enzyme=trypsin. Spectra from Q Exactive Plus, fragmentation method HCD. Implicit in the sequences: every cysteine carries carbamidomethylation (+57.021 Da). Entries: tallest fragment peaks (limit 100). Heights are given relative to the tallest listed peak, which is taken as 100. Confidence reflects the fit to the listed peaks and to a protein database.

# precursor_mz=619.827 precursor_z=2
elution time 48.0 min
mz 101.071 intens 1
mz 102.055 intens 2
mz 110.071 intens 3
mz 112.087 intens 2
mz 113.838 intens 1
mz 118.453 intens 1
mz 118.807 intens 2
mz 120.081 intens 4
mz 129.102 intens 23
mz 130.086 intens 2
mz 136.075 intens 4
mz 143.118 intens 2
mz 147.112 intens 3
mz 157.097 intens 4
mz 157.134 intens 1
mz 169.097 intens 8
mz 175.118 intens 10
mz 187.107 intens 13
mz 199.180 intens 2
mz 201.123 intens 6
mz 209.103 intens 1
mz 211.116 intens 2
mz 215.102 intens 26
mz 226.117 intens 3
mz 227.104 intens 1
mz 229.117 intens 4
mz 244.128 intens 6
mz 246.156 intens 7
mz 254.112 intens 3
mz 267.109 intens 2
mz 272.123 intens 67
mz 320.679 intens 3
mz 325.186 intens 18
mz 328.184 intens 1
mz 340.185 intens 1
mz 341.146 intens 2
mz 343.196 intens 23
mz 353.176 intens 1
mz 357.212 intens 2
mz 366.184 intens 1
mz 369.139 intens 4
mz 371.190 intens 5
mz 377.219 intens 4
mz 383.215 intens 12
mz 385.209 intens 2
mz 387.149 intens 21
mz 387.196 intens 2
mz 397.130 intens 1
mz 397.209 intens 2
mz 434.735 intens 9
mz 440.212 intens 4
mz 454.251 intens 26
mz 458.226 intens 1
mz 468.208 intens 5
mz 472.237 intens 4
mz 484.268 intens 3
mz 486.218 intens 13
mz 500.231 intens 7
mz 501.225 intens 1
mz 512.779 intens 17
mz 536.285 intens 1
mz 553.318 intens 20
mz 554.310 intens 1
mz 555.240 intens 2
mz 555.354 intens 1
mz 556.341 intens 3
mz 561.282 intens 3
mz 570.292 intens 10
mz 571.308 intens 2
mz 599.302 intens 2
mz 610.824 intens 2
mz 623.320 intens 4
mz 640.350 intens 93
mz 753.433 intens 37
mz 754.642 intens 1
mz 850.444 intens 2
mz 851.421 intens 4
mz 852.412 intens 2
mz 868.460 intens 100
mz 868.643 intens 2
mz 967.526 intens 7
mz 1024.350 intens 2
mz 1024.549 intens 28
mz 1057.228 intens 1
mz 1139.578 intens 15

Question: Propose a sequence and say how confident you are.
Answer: VDGVDISVAHAR
ID confidence: almost certain

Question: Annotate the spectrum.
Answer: 110.07 = immonium H | 112.09 = immonium R-17 | 129.10 = internal-GV-28 | 157.10 = internal-GV | 175.12 = y(1) | 187.11 = a(2) | 201.12 = internal-IS | 209.10 = internal-AH | 215.10 = b(2) | 229.12 = internal-DI | 244.13 = a(3) | 246.16 = y(2) | 254.11 = b(3)-18 | 272.12 = b(3) | 320.68 = y(6)^2 | 328.18 = internal-VDI | 343.20 = a(4) | 353.18 = b(4)-18 | 366.18 = y(3)-17 | 371.19 = b(4) | 377.22 = y(7)^2 | 383.22 = y(3) | 385.21 = internal-GVDI | 387.15 = internal-DGVD | 434.74 = y(8)^2 | 454.25 = y(4) | 458.23 = a(5) | 468.21 = b(5)-18 | 484.27 = y(9)^2 | 486.22 = b(5) | 512.78 = y(10)^2 | 553.32 = y(5) | 561.28 = y(11)-18^2 | 570.29 = y(11)^2 | 571.31 = a(6) | 599.30 = b(6) | 610.82 = precursor-18^2 | 623.32 = y(6)-17 | 640.35 = y(6) | 753.43 = y(7) | 850.44 = y(8)-18 | 868.46 = y(8) | 967.53 = y(9) | 1024.55 = y(10) | 1139.58 = y(11)

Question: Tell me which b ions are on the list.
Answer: b2, b3, b4, b5 and b6.